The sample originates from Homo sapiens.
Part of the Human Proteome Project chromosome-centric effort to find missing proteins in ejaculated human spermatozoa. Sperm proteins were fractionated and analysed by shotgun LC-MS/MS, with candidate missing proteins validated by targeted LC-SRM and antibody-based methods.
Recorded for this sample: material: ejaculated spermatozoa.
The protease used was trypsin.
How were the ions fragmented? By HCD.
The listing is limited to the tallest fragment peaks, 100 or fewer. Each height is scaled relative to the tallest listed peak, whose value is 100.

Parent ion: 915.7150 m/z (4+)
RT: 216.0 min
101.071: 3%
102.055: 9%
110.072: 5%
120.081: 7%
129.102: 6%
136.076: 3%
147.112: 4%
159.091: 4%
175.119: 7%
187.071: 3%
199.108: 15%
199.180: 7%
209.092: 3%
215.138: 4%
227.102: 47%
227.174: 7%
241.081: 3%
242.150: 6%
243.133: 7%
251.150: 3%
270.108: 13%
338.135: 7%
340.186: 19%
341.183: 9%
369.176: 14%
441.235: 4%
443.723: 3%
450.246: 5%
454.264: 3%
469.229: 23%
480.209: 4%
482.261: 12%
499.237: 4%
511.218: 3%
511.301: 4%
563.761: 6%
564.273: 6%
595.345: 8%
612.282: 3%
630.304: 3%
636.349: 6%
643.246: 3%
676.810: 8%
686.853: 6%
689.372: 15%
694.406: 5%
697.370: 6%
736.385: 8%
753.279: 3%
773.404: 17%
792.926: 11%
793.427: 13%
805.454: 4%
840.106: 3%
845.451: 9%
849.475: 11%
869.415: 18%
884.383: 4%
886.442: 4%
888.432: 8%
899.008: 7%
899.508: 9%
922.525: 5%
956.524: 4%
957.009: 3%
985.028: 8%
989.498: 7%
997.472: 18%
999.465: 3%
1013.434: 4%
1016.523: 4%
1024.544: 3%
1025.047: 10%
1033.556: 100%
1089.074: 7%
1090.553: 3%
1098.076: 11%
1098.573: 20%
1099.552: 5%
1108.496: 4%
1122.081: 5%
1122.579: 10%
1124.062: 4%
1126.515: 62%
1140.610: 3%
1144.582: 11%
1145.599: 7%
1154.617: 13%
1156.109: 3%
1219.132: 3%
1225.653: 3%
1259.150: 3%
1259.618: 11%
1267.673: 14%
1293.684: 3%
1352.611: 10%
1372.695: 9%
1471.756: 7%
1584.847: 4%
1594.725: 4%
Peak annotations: imm Q at 101.071; imm E at 102.055; imm H at 110.072; imm F at 120.081; y1 at 175.119; int. GE at 187.071; int. EP-CO at 199.108; a2 at 199.180; int. EP-H2O at 209.092; int. EL-CO at 215.138; int. EP at 227.102; b2 at 227.174; int. EL at 243.133; int. PGD at 270.108; b6-H2O^2 at 340.186; int. PGDV at 369.176; y3 at 450.246; int. EPEL at 469.229; int. PGDVI at 482.261; b9^2 at 499.237; b4 at 511.301; b10^2 at 563.761; int. PGDVII at 595.345; b11^2 at 612.282; y10^2 at 630.304; y5 at 636.349; b12^2 at 676.810; y11^2 at 686.853; y18^3 at 689.372; b6 at 697.370; y12^2 at 736.385; y6 at 773.404; y13^2 at 792.926; y13^2 13C at 793.427; y22^3 at 845.451; y14^2 at 849.475; b8 at 869.415; y7 at 888.432; y15^2 at 899.008; y15^2 13C at 899.508; y16^2 at 956.524; y17^2 at 985.028; b9 at 997.472; y8 at 1016.523; y18-H2O^2 at 1024.544; y18-NH3^2 at 1025.047; y18^2 at 1033.556; y19-H2O^2 at 1089.074; y19^2 at 1098.076; y19^2 13C at 1098.573; b10-H2O at 1108.496; b10 at 1126.515; y9 at 1144.582; y20-H2O^2 at 1145.599; y20^2 at 1154.617; y21^2 at 1219.132; y22-NH3^2 at 1259.150; y10 at 1259.618; y22^2 at 1267.673; b12 at 1352.611; y11 at 1372.695; y12 at 1471.756; y13 at 1584.847; b14 at 1594.725
Sequence: ILFHGEGDQEPELEPGDVIIVLDQKDHSVFQR 0.99
Molecular formula: C163H251N43O53; Explained intensity: 82%; Precursor neutral mass: 3658.831 Da